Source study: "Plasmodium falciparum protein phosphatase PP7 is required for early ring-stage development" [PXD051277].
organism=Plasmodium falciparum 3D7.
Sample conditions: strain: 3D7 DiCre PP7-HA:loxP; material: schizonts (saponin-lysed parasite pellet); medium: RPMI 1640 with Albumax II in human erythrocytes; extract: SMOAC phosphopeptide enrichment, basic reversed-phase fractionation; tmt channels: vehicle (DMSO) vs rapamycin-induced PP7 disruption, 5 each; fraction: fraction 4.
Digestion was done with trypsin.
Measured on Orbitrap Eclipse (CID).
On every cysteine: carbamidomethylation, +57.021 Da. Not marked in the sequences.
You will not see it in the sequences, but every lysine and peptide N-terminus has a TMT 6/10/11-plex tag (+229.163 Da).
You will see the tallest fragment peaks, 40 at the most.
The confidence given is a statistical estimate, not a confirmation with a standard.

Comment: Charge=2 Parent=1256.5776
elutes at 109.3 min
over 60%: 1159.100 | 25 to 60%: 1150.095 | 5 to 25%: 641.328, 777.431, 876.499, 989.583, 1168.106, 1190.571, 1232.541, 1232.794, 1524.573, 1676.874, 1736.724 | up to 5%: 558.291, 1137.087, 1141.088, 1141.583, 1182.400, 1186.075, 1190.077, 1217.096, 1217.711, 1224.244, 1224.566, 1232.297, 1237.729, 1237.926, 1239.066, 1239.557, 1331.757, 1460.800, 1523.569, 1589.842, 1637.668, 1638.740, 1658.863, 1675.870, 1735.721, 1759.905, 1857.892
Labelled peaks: 777.43 -> y5; 876.50 -> y6; 989.58 -> y7; 1675.87 -> y13; 1182.40 -> b7; 1523.57 -> b10; 1735.72 -> b12; 558.29 -> b3-H3PO4; 1524.57 -> b10 iso1; 1736.72 -> b12 iso1
Matches: {"MNT[Phospho]T[Phospho]SEENNILVGENTK": "tentative, 55%", "MNT[Phospho]TS[Phospho]EENNILVGENTK": "speculative, 25%", "MNTT[Phospho]S[Phospho]EENNILVGENTK": "speculative, 10%"}
The peaks do not settle the modification site.
Measured neutral mass: 2511.141 Da